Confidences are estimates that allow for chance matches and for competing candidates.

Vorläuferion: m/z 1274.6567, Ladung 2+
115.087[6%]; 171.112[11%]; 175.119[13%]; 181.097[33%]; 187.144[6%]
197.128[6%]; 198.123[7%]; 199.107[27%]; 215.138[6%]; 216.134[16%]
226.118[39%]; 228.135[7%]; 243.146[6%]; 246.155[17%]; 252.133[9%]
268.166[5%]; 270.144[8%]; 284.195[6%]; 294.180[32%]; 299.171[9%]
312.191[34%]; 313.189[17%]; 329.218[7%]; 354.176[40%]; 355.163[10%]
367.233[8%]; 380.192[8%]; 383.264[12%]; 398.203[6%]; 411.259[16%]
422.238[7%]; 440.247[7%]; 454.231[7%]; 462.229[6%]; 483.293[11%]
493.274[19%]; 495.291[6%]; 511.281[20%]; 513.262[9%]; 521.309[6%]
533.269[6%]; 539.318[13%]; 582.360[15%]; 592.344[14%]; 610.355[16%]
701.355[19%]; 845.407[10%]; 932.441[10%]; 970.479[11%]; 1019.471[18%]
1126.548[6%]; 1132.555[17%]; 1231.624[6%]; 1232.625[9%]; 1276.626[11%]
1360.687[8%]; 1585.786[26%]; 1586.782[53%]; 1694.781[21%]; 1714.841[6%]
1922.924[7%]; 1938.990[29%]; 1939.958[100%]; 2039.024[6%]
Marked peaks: y(1)+ = 175.12 | y(2)+ = 246.16 | int APT-H2O = 252.13 | int APT = 270.14 | int PTL-H2O = 294.18 | int PTL = 312.19 | int PQQ = 354.18 | int QPE = 355.16 | b(5)-H2O+ = 380.19 | b(5)+ = 398.20 | int PTLV = 411.26 | int PEQV = 454.23 | y(4)+ = 462.23 | a(6)+ = 483.29 | b(6)-H2O+ = 493.27 | b(6)+ = 511.28 | y(5)+ = 533.27 | a(7)+ = 582.36 | b(7)-H2O+ = 592.34 | b(7)+ = 610.36 | y(7)+ = 701.36 | y(9)+ = 845.41 | y(10)+ = 932.44 | y(11)+ = 1019.47 | y(12)+ = 1132.56 | y(13)+ = 1231.62 | y(13)+ M+1 = 1232.63 | y(16)+ = 1585.79
Plausible peptides:
* GAAPTLVPQQPEQVLSSGSPAASEAR 99%
Mods: none
Elemental formula: C108H178N32O39
Theoretical neutral mass: 2547.2929 Da
Precursor error: +2.3 ppm
Matched intensity: 44%
Cleavages seen: 14 of 25
Source protein: Pro-interleukin-16 (IL16, Q14005)
Protein's organism: Homo sapiens

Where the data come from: The sample under study is from Homo sapiens. The sample: material: breast tumour tissue (FFPE) spiked with super-SILAC mix. For digestion, trypsin was used. The method of fragmentation was HCD.